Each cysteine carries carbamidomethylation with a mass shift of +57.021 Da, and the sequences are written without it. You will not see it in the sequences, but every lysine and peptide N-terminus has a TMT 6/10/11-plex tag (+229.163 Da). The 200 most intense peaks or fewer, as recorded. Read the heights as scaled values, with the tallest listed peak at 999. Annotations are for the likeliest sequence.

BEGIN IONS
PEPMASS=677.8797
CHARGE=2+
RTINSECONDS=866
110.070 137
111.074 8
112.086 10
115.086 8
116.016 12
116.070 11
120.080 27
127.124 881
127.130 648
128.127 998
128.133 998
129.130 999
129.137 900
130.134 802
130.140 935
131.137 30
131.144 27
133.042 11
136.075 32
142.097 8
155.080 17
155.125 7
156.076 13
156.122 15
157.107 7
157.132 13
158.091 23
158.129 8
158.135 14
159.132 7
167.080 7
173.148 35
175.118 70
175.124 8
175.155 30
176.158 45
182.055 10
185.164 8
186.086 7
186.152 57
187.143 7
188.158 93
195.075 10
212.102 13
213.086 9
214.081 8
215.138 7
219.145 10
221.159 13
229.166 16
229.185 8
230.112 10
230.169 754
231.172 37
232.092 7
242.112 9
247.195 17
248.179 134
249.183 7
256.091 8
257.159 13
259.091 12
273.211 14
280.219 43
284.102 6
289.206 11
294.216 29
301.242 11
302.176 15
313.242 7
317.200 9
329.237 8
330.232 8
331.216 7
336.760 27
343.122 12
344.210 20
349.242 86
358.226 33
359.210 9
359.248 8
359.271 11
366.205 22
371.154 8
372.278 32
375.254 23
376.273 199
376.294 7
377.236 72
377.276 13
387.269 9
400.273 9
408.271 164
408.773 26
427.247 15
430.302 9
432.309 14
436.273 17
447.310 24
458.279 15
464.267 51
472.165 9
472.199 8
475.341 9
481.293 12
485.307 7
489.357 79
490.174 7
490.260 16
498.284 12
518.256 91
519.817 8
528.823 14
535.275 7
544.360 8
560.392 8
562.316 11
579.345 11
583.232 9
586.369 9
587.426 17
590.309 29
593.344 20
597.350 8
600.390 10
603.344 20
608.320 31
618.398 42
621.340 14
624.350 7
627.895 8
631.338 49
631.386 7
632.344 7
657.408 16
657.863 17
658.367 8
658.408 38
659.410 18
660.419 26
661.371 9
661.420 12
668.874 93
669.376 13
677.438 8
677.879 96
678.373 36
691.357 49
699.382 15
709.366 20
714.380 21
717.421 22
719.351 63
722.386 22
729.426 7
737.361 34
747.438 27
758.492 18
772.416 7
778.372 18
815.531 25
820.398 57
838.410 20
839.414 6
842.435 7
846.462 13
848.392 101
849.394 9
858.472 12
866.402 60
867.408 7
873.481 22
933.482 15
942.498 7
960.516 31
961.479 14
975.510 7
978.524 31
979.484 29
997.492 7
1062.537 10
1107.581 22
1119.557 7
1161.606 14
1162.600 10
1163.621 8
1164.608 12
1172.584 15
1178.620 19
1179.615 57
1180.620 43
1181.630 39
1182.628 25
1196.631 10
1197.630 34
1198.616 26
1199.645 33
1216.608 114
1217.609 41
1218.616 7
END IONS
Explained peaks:
* 376.27 = y1
* 489.36 = y2
* 618.40 = y3
* 747.44 = y4
* 344.21 = b1
* 608.32 = b3
* 737.36 = b4
* 866.40 = b5
* 979.48 = b6
* 359.25 = y1-NH3
* 600.39 = y3-H2O
* 729.43 = y4-H2O
* 590.31 = b3-H2O
* 719.35 = b4-H2O
* 848.39 = b5-H2O
* 961.48 = b6-H2O
* 709.37 = a4
* 838.41 = a5
* 668.87 = parent-H2O²⁺
* 677.88 = parent²⁺
* 136.08 = Y immonium
* 230.17 = intact tag
* 127.12 = reporter ion
* 127.13 = reporter ion
* 128.13 = reporter ion
* 128.13 = reporter ion
* 129.13 = reporter ion
* 129.14 = reporter ion
* 130.13 = reporter ion
* 130.14 = reporter ion
* 131.14 = reporter ion
* 131.14 = reporter ion
* 231.17 = intact tag isotope
* 377.28 = y1 isotope
* 669.38 = parent-H2O²⁺ isotope
* 839.41 = a5 isotope
* 849.39 = b5-H2O isotope
* 867.41 = b5 isotope
Proposed peptide: NYTEELK
Estimated confidence: 95%
Modifications: only the fixed ones
Molecular formula: C55[13C]8H101N11[15N]2O19
Precursor error: -7.2 ppm
Explained intensity: 72%
Bonds covered: 5 of 6
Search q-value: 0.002
Order taken from the database: Y2-T3

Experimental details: The protease used was trypsin. The data were collected using HCD fragmentation.